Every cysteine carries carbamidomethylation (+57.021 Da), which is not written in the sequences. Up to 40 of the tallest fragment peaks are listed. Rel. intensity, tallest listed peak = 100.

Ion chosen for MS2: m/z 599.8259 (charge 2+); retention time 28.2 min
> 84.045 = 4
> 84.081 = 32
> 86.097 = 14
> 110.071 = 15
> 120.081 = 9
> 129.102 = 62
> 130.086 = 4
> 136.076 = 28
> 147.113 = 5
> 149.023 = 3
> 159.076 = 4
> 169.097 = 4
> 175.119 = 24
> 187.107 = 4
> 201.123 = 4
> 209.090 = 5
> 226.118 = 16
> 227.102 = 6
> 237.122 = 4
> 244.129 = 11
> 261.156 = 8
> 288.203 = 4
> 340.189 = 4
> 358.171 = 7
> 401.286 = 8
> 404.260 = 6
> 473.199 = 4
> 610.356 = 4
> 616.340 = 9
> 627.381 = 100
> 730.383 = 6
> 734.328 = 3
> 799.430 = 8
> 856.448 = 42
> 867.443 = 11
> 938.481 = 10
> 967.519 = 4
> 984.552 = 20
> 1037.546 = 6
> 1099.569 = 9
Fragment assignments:
175.119: y(1) +R
288.203: y(2) +I
401.286: y(3) +L
627.381: y(5) +PE
799.430: y(7) +GD
856.448: y(8) +G
984.552: y(9) +K
1099.569: y(10) +D
610.356: y(5)-NH3
967.519: y(9)-NH3
187.107: a(2)
209.090: int PE-H2O
227.102: int PE
244.129: int DK
340.189: int PEL
358.171: int DKGG
84.045: imm E-H2O
84.081: imm K-NH3
86.097: imm L/I
Matches:
1. VDKGGDPELIR (prob. 99%)
Molecular formula: C51H87N15O18
Error: +1.6 ppm
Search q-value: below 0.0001
Species: Schistosoma mansoni
Measured neutral mass: 1197.637 Da
Residues whose order the peaks leave open: G5-D6, P7-E8

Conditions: Sample: Schistosoma mansoni. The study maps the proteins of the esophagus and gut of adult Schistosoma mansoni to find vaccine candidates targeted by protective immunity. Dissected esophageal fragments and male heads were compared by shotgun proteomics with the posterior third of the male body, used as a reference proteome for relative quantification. The digestion used trypsin.